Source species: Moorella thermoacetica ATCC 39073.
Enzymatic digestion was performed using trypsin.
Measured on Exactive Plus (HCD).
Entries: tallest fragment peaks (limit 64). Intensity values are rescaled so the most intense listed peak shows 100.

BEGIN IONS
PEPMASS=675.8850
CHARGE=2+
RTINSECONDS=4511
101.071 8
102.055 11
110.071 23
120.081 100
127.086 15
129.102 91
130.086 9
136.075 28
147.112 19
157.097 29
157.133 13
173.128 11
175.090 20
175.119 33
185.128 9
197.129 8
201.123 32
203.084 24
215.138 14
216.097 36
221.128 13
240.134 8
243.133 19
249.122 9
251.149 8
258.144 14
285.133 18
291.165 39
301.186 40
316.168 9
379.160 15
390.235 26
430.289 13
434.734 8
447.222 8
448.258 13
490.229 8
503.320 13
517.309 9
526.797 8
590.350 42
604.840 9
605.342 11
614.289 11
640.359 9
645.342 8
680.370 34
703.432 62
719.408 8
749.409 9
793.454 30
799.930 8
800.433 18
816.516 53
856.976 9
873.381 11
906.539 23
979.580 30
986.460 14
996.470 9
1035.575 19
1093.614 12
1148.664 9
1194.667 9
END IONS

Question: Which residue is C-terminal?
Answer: K = lysine.

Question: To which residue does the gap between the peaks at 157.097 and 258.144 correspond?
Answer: A difference of 101.047 is observed; it matches threonine (T), residue mass 101.048.

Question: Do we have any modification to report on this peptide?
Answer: None to report.

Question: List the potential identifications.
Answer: GVTNYLLSLVGSK 0.99

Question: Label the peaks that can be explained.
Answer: 129.10: a2 | 130.09: y1-NH3 | 136.08: imm. Y | 147.11: y1 | 157.10: b2 | 240.13: b3-H2O | 258.14: b3 | 291.17: y3 | 379.16: int TNY | 390.24: y4 | 503.32: y5 | 590.35: y6 | 703.43: y7 | 816.52: y8 | 979.58: y9 | 1093.61: y10 | 1194.67: y11

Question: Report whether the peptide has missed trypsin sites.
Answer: Count: 0.

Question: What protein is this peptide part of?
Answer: Uncharacterized protein (MOOR_16020, A0A1J5JPN4, Neomoorella thermoacetica), residues 37 to 49.